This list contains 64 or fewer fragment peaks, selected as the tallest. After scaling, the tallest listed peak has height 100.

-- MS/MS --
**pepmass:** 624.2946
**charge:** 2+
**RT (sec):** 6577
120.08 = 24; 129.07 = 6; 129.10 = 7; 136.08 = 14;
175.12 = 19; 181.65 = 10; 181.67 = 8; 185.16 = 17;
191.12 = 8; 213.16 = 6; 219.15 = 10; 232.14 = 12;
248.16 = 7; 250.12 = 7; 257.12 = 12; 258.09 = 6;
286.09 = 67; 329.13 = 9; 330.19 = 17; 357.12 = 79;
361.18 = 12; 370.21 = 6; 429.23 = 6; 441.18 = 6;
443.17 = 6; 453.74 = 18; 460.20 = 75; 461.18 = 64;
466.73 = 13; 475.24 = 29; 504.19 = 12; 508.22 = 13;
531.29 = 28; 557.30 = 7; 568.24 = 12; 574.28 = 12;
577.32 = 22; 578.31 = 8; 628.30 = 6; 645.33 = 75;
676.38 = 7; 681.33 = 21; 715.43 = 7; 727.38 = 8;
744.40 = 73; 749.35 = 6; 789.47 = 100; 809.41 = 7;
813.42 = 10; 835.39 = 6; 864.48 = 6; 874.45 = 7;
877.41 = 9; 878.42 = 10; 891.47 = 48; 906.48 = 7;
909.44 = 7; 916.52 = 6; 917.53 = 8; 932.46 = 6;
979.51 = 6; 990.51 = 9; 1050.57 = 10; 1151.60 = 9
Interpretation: C(pyrocam)AAAFVNGIEGR 0.70 or other 0.30
Precursor neutral mass: 1246.575 Da
Identified fragments: 175.12 -> y1; 232.14 -> y2; 361.18 -> y3; 531.29 -> y5; 645.33 -> y6; 744.40 -> y7; 891.47 -> y8; 286.09 -> b3; 357.12 -> b4; 504.19 -> b5; 628.30 -> y6-NH3; 727.38 -> y7-NH3; 874.45 -> y8-NH3; 258.09 -> a3; 329.13 -> a4; 120.08 -> imm F

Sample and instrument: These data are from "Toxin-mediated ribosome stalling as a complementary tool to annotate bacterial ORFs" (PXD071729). Species of origin: Mycobacterium tuberculosis H37Rv. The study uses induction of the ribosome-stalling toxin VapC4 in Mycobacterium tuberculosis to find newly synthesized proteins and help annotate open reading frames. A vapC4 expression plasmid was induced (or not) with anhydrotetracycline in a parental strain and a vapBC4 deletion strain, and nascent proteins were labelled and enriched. Enzyme: trypsin. Recorded on Orbitrap Eclipse.